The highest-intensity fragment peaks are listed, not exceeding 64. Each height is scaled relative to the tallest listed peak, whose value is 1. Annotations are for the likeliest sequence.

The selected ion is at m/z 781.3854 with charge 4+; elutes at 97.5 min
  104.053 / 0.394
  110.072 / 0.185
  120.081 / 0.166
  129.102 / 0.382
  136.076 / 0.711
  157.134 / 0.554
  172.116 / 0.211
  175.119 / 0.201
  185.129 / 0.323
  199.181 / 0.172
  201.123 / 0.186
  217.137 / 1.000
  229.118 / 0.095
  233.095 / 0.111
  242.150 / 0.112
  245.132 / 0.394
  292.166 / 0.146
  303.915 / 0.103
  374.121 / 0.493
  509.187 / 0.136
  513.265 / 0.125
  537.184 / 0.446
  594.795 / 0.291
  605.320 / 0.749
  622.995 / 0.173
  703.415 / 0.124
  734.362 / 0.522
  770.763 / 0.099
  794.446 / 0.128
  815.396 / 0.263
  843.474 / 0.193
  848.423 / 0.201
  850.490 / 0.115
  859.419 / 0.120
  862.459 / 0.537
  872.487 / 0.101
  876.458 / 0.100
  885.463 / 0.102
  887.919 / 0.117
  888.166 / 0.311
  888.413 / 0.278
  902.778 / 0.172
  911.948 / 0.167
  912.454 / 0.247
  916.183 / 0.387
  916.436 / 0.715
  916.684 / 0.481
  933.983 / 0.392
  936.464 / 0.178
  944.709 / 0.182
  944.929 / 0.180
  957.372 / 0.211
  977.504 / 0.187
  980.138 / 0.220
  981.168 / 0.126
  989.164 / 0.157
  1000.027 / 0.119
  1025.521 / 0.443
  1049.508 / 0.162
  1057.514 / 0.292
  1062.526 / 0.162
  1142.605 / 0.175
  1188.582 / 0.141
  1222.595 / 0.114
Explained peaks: y9 1062.526 | y16^2 876.458 | y22^2 1222.595 | y22^3 815.396 | y23^3 +V 848.423 | y24^3 +Y 902.778 | y25^3 +T 936.464 | y26^3 +M 980.138 | b2 +AI 185.129 | y1-H2O 129.102 | a2 157.134 | immonium M 104.053 | immonium H 110.072 | immonium F 120.081 | immonium Y 136.076
Best match: AIMTYVSSFYHAFSGAQKAETAANRIC(+57.02)K (90%)
PTMs: carbamidomethylation on C27; Monoisotopic mass: 3121.5114 Da; Precursor mass error: +0.4 ppm; Bond coverage: 7 of 27; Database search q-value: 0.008

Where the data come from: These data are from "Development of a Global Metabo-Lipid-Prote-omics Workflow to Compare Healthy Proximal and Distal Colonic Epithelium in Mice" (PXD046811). Sample species: Mus musculus. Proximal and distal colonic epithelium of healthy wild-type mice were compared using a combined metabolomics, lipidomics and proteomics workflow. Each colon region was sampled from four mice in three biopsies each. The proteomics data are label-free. Sample details: genotype: wild type; health: healthy. Cleaved with trypsin. Fragmentation was carried out by HCD, with Q Exactive HF-X as the instrument.